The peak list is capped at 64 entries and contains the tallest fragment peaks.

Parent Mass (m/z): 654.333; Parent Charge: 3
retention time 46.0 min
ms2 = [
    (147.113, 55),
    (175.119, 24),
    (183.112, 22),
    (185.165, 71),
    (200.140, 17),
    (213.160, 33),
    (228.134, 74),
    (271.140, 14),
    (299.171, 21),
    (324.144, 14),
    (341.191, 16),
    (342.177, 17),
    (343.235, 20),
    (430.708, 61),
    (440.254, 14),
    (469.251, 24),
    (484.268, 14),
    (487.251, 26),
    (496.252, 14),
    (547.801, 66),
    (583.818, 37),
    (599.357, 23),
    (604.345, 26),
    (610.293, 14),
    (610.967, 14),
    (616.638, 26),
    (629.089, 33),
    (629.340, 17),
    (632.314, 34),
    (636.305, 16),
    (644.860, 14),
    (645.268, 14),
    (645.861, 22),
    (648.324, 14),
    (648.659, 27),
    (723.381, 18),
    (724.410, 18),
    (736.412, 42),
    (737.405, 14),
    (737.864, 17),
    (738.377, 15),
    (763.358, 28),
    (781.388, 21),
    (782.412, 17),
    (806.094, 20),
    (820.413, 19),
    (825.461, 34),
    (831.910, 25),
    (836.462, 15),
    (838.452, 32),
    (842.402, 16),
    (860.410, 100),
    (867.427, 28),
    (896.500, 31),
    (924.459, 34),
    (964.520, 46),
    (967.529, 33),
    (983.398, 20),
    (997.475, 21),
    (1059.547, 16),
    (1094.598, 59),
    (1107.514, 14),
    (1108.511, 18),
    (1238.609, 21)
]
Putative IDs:
- INATSHVIQHPMYGAGHK: 0.98
Formula: C86H133N27O24S
Theoretical neutral mass: 1959.9737 Da
Cleavages seen: 14 of 17
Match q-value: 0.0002
Species: Homo sapiens
Neutral mass: 1959.977 Da
Residues the ladder does not order: H6-V7, G14-A15, G16-H17
Matched peaks:
y1: 147.113
int. VI-CO: 185.165
a2: 200.140
int. VI: 213.160
b2: 228.134
b3: 299.171
y3: 341.191
y8^2: 430.708
y5: 469.251
b5: 487.251
y17^3: 616.638
y6: 632.314
precursor-H2O^3: 648.324
precursor-NH3^3: 648.659
b7: 723.381
y13^2: 737.864
y7: 763.358
y14^2: 781.388
y15^2: 831.910
b8: 836.462
y8: 860.410
y16^2: 867.427
y17^2: 924.459
b9: 964.520
y9: 997.475
y11: 1238.609

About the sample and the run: Species listed for the study: Homo sapiens and Mus musculus. Digestion was done with trypsin. MS/MS acquired on Q Exactive.